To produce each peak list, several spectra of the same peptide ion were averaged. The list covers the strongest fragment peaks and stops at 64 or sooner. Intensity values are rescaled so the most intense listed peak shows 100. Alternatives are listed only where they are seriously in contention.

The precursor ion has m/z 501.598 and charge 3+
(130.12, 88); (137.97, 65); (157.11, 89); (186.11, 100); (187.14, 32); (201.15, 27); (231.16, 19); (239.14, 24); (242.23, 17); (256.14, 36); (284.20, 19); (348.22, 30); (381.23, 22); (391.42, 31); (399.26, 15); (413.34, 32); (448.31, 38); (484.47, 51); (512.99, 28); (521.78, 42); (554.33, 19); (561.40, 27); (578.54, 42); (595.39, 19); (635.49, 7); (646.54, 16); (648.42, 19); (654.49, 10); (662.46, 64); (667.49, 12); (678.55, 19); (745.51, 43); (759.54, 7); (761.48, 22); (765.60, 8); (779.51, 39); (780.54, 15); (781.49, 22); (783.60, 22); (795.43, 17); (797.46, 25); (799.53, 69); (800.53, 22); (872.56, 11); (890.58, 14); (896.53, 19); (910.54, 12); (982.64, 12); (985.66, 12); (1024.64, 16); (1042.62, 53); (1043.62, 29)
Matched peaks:
  799.53 y6+
  662.46 y5+
  1042.62 y8+
  578.54 y9++
  521.78 y8++
  448.31 y3+
  348.22 b3+
  1043.62 y8+ 13C
  512.99 y8-H2O++
  561.40 y4+
  800.53 y6+ 13C
  781.49 y6-H2O+
  231.16 b4++
  678.55 y11++
  1024.64 y8-H2O+
  985.66 y7+
Top hit: FEALGWHTIW[+15.9949]VK
Confidence: 99%
PTMs: oxidation on W10
Molecular formula: C74H103N17O17
Monoisotopic mass: 1501.7718 Da
Explained intensity: 34%

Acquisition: The sample was prepared from Zea mays. Which fragmentation method? HCD. Low-resolution MS/MS; allow 0.5 m/z on fragment masses.